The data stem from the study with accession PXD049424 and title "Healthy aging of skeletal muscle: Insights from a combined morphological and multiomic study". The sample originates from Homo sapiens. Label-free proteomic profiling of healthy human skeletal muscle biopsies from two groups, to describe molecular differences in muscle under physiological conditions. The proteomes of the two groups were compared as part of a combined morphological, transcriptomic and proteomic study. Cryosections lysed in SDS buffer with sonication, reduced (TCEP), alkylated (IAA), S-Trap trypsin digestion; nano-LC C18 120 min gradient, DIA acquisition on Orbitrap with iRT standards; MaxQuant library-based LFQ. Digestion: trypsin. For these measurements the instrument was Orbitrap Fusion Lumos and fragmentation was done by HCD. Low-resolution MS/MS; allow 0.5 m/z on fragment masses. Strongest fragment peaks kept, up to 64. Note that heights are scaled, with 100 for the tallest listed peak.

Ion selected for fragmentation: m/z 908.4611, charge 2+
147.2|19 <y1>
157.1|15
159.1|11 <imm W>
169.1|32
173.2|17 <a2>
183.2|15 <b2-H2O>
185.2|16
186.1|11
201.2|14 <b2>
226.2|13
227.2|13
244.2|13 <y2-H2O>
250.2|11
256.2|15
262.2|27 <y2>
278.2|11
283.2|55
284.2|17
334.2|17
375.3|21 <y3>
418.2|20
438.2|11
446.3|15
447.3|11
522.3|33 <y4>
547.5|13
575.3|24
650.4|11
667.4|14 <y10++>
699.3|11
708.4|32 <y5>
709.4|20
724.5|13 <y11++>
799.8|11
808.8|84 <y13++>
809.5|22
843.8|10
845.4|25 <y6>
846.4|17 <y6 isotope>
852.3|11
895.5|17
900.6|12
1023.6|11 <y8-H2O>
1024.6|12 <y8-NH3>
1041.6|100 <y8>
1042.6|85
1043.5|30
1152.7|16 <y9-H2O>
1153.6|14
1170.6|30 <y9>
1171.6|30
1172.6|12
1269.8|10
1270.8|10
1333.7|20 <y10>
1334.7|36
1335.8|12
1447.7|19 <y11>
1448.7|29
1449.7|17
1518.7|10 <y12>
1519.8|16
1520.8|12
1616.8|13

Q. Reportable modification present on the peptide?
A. No.

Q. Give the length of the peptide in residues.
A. 15 residues in total.

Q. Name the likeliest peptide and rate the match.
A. ISPANYEPVHWFLDK
Confidence: confident, 99%

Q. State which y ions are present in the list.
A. y1, y2, y3, y4, y5, y6, y8, y9, y10, y11, y12 and y13.

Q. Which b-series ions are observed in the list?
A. b2.

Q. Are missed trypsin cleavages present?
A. There are none.

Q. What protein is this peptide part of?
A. Obscurin (OBSCN, Q5VST9), residues 3028 to 3042.